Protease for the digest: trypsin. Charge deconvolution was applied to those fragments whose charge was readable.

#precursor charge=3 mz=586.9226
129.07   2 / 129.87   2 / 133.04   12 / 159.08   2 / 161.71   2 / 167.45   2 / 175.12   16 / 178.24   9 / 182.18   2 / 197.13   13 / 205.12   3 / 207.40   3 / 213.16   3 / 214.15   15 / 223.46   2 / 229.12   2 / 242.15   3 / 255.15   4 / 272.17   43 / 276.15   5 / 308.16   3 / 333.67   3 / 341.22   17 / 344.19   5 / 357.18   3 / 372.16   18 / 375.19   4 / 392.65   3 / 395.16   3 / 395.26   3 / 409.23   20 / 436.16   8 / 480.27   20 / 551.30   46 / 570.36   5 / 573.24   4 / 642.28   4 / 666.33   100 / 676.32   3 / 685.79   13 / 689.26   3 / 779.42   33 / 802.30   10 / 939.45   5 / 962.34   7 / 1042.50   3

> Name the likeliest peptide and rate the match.
QIM[+15.9949]SDDNC[+57.0215]LDAAHPR
Confidence: firm

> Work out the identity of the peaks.
133.04,Imm-C(cam)
175.12,y1
205.12,y3^2
214.15,a2
229.12,internal-LD
242.15,b2
255.15,y2-NH3
272.17,y2
276.15,y5^2
333.67,y6^2
372.16,b3-NH3
409.23,y3
480.27,y4
551.30,y5
573.24,b5-H2O
642.28,y11^2
666.33,y6
685.79,y12^2
779.42,y7
802.30,b7-H2O
939.45,y8
962.34,b8-H2O